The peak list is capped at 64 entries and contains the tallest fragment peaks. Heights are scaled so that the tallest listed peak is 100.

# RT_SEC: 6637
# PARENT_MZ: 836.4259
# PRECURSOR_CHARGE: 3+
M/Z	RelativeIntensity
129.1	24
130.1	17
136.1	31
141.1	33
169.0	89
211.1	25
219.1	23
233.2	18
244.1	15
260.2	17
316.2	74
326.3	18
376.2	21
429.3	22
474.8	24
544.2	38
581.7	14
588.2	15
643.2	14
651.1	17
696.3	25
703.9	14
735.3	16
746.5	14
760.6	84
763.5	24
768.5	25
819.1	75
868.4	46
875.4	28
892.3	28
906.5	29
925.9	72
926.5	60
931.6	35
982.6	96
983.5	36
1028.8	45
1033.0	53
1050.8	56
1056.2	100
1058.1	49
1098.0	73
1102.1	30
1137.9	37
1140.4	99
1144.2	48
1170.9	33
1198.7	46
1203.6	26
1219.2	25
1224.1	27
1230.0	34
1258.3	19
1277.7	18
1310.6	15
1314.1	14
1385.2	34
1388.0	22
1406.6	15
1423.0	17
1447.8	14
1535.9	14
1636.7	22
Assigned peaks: 260.2 = y2 +LK; 763.5 = y6; 892.3 = y7 +E; 1277.7 = y11; 1406.6 = y12 +E; 703.9 = y12 2+; 1535.9 = y13 +E; 768.5 = y13 2+; 1636.7 = y14 +T; 819.1 = y14 2+; 868.4 = y15 2+ +V; 925.9 = y16 2+ +D; 982.6 = y17 2+ +I; 1056.2 = y18 2+ +F; 1140.4 = y20 2+ +PA; 760.6 = y20 3+; 326.3 = b3 +(+42.01)-SVP; 544.2 = b5 +AF; 129.1 = y1-H2O; 746.5 = y6-NH3; 875.4 = y7-NH3; 211.1 = b2-H2O; 136.1 = immonium Y
Proposed peptide: (+42.01)-SVPAFIDVTEEDQAAELRAYLK, very strong
Modifications: acetylation on the N-terminus
Elemental formula: C112H175N27O38
Mass error: -1.3 ppm
Share of listed intensity explained: 41%
Bonds covered: 13 of 21
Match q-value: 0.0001
Order not shown by the fragments: S1-V2, D12-A15, L17-Y20, L21-K22

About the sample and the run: The sample is from Xenopus laevis. Conditions of this sample: material: egg extract; extract: biotinylated H3.3 N-terminal tail peptide pull-down, streptavidin beads. Digestion: trypsin. Setup: Orbitrap Fusion, HCD. Fragment tolerance: 0.5 m/z.